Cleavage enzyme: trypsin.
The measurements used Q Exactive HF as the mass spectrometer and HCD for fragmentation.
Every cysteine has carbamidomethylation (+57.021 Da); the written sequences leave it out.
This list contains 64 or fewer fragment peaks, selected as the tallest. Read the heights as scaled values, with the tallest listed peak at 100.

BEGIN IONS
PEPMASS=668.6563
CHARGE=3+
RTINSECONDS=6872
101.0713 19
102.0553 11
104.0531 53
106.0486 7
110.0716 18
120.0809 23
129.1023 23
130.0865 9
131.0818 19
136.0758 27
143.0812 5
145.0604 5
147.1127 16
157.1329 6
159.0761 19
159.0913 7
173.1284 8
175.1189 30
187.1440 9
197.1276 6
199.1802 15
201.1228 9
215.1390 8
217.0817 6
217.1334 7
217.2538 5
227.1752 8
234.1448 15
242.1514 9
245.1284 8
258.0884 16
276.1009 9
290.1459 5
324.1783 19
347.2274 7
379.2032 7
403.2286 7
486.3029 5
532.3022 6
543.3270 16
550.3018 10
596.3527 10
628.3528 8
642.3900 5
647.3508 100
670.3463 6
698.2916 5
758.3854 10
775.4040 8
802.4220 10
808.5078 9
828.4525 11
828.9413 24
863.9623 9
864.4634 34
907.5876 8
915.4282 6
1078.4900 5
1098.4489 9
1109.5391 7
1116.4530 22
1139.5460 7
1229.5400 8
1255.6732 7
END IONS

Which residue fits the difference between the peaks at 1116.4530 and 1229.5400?
That is a gap of 113.0870, so it matches leucine or isoleucine (L/I) (residue mass 113.0841).

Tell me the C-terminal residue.
Residue: arginine (R).

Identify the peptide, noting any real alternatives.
{"SAECLHTTSELQPFLDR": 0.99}

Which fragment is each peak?
  101.0713 Imm-Q
  102.0553 Imm-E
  110.0716 Imm-H
  120.0809 Imm-F
  131.0818 a2
  159.0761 b2
  175.1189 y1
  290.1459 y2
  324.1783 y5 2+
  379.2032 y6-H2O 2+
  403.2286 y3
  550.3018 y4
  647.3508 y5
  698.2916 b6
  758.3854 y6-NH3
  775.4040 y6
  915.4282 b16 2+
  1098.4489 b10-H2O
  1116.4530 b10
  1229.5400 b11

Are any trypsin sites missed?
No missed sites.

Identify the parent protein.
Isoform 3 of Regulating synaptic membrane exocytosis protein 1 (RIMS1, Q86UR5-3), residues 1031 to 1047 (not unique: other genes encoding it, 3).

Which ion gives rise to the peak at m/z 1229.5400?
Peak at m/z 1229.5400, assigned b11: the first 11 residues (SAECLHTTSEL), charge 1+.